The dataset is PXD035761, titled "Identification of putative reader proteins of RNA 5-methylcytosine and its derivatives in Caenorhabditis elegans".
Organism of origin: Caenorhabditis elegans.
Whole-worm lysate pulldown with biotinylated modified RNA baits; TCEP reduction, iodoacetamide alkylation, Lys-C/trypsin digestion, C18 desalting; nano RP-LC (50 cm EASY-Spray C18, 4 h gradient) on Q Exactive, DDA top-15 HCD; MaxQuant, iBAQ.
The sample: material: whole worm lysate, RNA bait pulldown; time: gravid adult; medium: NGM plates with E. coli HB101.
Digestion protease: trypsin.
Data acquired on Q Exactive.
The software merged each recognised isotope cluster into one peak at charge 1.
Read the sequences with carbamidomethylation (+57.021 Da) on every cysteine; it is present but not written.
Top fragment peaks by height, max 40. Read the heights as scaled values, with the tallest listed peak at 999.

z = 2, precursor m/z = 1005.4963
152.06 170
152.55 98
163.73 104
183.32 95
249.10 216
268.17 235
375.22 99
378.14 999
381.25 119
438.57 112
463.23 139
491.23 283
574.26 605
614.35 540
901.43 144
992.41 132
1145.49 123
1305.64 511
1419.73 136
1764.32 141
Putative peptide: (pyro)-QHEITLNSFDDLPAALDK [very likely, 90%]
Modified residues: cyclisation to pyroglutamate on the N-terminus | Theoretical neutral mass: 2008.9742 Da | Error: +1.9 ppm | Cleavages seen: 6 of 17 | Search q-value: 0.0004 | Stretches of unproven order: Q1-H2, T5-L6, N7-L12, P13-A15, L16-K18
Explained peaks: b3 = 378.14, b5-H2O = 574.26, y6 = 614.35, y12 = 1305.64, b4 = 491.23, b2 = 249.10, a4 = 463.23, y3 = 375.22